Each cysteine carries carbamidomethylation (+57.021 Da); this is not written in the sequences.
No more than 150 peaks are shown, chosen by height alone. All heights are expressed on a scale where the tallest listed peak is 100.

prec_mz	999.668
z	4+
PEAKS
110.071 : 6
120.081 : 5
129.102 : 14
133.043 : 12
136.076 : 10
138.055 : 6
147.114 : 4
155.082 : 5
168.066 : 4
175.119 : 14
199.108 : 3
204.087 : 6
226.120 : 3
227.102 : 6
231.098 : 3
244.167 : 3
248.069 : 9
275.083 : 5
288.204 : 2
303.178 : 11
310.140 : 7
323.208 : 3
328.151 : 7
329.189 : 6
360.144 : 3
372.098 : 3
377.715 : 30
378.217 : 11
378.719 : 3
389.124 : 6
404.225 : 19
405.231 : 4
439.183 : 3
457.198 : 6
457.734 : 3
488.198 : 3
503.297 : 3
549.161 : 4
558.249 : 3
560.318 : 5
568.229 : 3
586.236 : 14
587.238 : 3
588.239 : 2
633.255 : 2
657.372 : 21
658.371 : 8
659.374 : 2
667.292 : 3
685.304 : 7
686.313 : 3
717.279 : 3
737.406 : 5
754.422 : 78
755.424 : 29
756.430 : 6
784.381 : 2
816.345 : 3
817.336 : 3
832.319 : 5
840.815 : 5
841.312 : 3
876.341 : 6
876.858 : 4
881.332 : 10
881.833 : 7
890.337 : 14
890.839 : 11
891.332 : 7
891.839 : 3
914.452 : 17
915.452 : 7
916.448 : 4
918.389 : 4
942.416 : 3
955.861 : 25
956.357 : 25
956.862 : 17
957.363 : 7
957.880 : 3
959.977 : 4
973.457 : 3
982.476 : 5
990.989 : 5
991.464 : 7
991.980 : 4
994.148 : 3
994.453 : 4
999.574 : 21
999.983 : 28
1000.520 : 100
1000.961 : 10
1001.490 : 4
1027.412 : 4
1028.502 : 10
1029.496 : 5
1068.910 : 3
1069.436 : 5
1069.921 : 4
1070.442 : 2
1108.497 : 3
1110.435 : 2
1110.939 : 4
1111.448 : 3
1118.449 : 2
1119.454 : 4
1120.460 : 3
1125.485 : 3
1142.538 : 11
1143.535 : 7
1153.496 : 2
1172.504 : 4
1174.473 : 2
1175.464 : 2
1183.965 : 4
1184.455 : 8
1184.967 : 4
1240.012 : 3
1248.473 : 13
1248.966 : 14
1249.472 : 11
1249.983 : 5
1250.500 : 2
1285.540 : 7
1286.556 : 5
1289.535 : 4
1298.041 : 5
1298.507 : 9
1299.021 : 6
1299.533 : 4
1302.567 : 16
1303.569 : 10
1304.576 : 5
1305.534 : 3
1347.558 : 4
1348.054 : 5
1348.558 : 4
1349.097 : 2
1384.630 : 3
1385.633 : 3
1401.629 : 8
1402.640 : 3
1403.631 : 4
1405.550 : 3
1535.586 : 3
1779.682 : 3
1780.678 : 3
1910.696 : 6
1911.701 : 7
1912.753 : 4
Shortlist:
- SCKPCPCHN[Deamidated]GFSCSVMPETEEVVCNNCPPGVTGAR, medium
Precursor neutral mass: 3994.643 Da
Marked peaks: 175.12 (y(1)), 303.18 (y(3)), 404.23 (y(4)), 503.30 (y(5)), 560.32 (y(6)), 657.37 (y(7)), 329.19 (y(7)^2), 754.42 (y(8)), 377.72 (y(8)^2), 914.45 (y(9)), 457.73 (y(9)^2), 1028.50 (y(10)), 1142.54 (y(11)), 1302.57 (y(12)), 1401.63 (y(13)), 248.07 (b(2)), 633.26 (b(5)), 890.34 (b(7)), 1027.41 (b(8)), 717.28 (b(12)^2), 840.82 (b(14)^2), 1779.68 (b(15)), 1910.70 (b(16)), 955.86 (b(16)^2), 1068.91 (b(18)^2), 1119.45 (b(19)^2), 1183.97 (b(20)^2), 1248.47 (b(21)^2), 1347.56 (b(23)^2), 737.41 (y(8)-NH3), 1285.54 (y(12)-NH3), 1384.63 (y(13)-NH3), 881.33 (b(15)-H2O^2), 1110.44 (b(19)-H2O^2), 1110.94 (b(19)-NH3^2), 155.08 (int. PG), 199.11 (int. PE-CO), 227.10 (int. PE), 231.10 (int. ET), 275.08 (int. CN), 310.14 (int. PET-H2O), 328.15 (int. PET), 389.12 (int. CNN), 586.24 (int. PETEE), 685.30 (int. PETEEV), 110.07 (Imm-H), 120.08 (Imm-F), 133.04 (Imm-C(cam)), 378.22 (y(8)^2 isotope), 378.72 (y(8)^2 2nd isotope), 405.23 (y(4) isotope), 587.24 (int. PETEE isotope), 658.37 (y(7) isotope), 659.37 (y(7) 2nd isotope), 686.31 (int. PETEEV isotope), 755.42 (y(8) isotope), 756.43 (y(8) 2nd isotope), 841.31 (b(14)^2 isotope), 881.83 (b(15)-H2O^2 isotope), 915.45 (y(9) isotope), 916.45 (y(9) 2nd isotope), 956.36 (b(16)^2 isotope), 956.86 (b(16)^2 2nd isotope), 957.36 (b(16)^2 3rd isotope), 1111.45 (b(19)-NH3^2 isotope), 1143.54 (y(11) isotope), 1248.97 (b(21)^2 isotope), 1249.47 (b(21)^2 2nd isotope), 1249.98 (b(21)^2 3rd isotope), 1303.57 (y(12) isotope), 1304.58 (y(12) 2nd isotope), 1348.05 (b(23)^2 isotope), 1348.56 (b(23)^2 2nd isotope), 1385.63 (y(13)-NH3 isotope), 1402.64 (y(13) isotope), 1780.68 (b(15) isotope), 1911.70 (b(16) isotope)

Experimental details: Sampled organism(s): Homo sapiens. Experimental condition: material: integrin adhesion complexes from keratinocytes; time: 72 h culture; extract: DTBP-crosslinked integrin adhesion complex isolation, in-gel trypsin digestion. Digestion enzyme: trypsin. Spectra were acquired on Q Exactive HF.